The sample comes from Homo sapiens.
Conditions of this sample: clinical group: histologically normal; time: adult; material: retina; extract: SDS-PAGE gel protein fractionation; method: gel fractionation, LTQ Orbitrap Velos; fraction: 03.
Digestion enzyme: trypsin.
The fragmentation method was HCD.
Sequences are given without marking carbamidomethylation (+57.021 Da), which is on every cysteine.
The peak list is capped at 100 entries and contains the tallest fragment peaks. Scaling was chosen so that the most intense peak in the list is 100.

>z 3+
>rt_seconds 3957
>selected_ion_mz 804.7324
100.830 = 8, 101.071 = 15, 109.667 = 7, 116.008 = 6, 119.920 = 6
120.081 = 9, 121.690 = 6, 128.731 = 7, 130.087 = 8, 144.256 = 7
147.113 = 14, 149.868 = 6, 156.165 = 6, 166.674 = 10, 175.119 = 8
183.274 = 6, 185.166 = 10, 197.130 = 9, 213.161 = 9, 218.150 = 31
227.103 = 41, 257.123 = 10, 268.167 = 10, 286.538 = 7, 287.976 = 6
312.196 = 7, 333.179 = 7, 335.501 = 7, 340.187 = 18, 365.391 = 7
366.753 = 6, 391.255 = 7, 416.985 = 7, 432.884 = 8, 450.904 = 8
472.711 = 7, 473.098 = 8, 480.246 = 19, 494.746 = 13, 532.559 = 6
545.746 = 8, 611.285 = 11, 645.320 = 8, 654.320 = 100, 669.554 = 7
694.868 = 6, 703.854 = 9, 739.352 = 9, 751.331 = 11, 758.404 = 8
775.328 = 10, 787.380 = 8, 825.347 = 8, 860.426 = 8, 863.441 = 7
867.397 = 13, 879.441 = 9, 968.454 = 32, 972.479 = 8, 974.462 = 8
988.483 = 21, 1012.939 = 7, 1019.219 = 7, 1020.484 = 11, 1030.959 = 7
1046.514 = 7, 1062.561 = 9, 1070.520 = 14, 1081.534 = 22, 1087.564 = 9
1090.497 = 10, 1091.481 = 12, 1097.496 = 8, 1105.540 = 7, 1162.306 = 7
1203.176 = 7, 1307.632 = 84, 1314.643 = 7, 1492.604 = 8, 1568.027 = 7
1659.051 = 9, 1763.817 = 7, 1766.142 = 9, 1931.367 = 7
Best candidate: GSQ(deam)QYRALTVPELTQQMFDAK
Confidence in the match: low
Competing matches: GSQQ(deam)YRALTVPELTQQMFDAK - low
Neutral mass: 2411.175 Da
Interpreted peaks for the first candidate: 147.11 y1 | 218.15 y2 | 333.18 y3 | 480.25 y4 | 611.29 y5 | 739.35 y6 | 867.40 y7 | 968.45 y8 | 1081.53 y9 | 1307.63 y11 | 654.32 y11 2+ | 703.85 y12 2+ | 130.09 y1-NH3 | 645.32 y11-H2O 2+ | 988.48 b9-H2O | 494.75 b9-H2O 2+ | 1087.56 b10-H2O | 1314.64 b12-NH3 | 197.13 int(VP) | 227.10 int(PE) | 257.12 int(QQ) | 340.19 int(PEL) | 101.07 Imm-Q | 120.08 Imm-F